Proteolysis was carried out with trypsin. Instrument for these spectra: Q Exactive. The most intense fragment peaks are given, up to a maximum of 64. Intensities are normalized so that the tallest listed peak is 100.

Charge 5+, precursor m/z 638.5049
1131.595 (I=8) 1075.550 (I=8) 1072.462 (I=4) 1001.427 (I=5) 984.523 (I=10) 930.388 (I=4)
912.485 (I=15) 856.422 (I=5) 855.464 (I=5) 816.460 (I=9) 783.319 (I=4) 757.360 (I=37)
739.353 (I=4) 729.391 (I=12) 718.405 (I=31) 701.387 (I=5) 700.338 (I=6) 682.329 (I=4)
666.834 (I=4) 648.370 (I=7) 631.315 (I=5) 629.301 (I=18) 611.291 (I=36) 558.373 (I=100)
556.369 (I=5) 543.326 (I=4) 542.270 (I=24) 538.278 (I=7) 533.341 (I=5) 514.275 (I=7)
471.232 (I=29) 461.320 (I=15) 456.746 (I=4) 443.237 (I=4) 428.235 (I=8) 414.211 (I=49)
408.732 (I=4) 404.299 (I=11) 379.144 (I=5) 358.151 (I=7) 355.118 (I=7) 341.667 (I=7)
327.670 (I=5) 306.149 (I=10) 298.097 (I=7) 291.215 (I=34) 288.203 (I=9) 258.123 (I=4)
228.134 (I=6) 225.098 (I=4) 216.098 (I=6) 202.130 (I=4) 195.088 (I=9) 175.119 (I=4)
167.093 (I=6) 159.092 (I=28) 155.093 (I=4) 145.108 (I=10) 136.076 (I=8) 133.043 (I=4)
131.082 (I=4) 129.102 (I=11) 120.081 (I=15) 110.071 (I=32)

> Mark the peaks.
y_4 558.373; b_3 414.211; b_8 757.360; b_6-H2O 611.291; y_1 291.215; imm. H 110.071; y_5 718.405; b_4 471.232; imm. W 159.092; b_5 542.270; b_6 629.301; y_3 461.320; imm. F 120.081; y_7 912.485; y_2 404.299; cleaved tag 145.108; internal-GH 195.088; imm. Y 136.076; y_8 1075.550; y_6++ 428.235; internal-YGH 358.151; a_5 514.275; internal-GHC(+57.02) 355.118; internal-HC(+57.02) 298.097; y_8++ 538.278; internal-SQ 216.098; internal-AGV 228.134; internal-GH-CO 167.093; b_7 700.338; internal-C(+57.02)FA 379.144; b_9 856.422; y_6 855.464; y_9++ 631.315; internal-AW 258.123; y_10++ 666.834; imm. C(cam) 133.043; a_4 443.237; internal-HS 225.098; b_1 202.130; b_7-H2O 682.329; y_7++ 456.746; b_8-H2O 739.353

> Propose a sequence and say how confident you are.
1. (+144.10)-GPN(+0.98)GASAGVAAQHSQC(+57.02)FAAWYGHC(+57.02)PGLK(+144.10) - 98%

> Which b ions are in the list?
b1, b3, b4, b5, b6, b7, b8 and b9.

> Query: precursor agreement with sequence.
The deviation from the calculated m/z of 638.5065 is -2.5 ppm.